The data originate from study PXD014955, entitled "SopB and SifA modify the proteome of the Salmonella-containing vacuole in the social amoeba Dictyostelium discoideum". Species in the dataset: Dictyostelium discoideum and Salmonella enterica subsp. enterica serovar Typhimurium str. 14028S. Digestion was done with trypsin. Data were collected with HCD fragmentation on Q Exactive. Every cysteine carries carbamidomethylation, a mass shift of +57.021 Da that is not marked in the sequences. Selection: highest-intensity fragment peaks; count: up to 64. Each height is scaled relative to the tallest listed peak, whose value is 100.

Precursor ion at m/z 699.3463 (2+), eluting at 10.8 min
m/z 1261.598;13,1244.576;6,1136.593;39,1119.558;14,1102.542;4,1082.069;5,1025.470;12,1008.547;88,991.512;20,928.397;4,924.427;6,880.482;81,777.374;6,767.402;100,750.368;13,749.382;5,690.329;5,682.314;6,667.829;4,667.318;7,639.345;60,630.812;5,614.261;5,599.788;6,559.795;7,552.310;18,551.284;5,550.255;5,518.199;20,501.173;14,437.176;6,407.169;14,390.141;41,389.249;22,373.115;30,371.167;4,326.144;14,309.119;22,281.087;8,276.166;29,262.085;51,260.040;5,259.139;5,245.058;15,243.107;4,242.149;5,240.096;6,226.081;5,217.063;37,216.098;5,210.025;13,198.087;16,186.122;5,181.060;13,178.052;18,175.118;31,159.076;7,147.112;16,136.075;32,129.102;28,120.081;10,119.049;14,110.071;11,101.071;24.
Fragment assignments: {"y1 +R": 175.12, "y2 +T": 276.17, "y3 +I": 389.25, "y4 +Y": 552.31, "y5 +S": 639.35, "y6 +Q": 767.40, "y7 +I": 880.48, "y8 +Q": 1008.55, "y9 +Q": 1136.59, "b2 +M(+15.99)N": 262.09, "b3 +Q": 390.14, "b4 +Q": 518.20, "y2-NH3": 259.14, "y6-H2O": 749.38, "y6-NH3": 750.37, "y8-NH3": 991.51, "y9-NH3": 1119.56, "y9-H2O++": 559.80, "b2-CH4SO": 198.09, "b2-NH3": 245.06, "b3-CH4SO": 326.14, "b3-NH3": 373.12, "b4-NH3": 501.17, "b5-NH3": 614.26, "p-H2O++": 690.33, "QS internal": 216.10, "QI internal": 242.15, "NQ internal": 243.11, "NQQ internal": 371.17, "immonium Q": 101.07, "immonium Y": 136.08}
Top candidate: M(+15.99)NQQIQSYITR
Probability: 99%
Mods: oxidation on M1; Elemental formula: C58H96N18O20S; Monoisotopic mass: 1396.6769 Da; Matched intensity: 71%; From protein: E3 ubiquitin-protein ligase listerin (rnf160, Q555H8)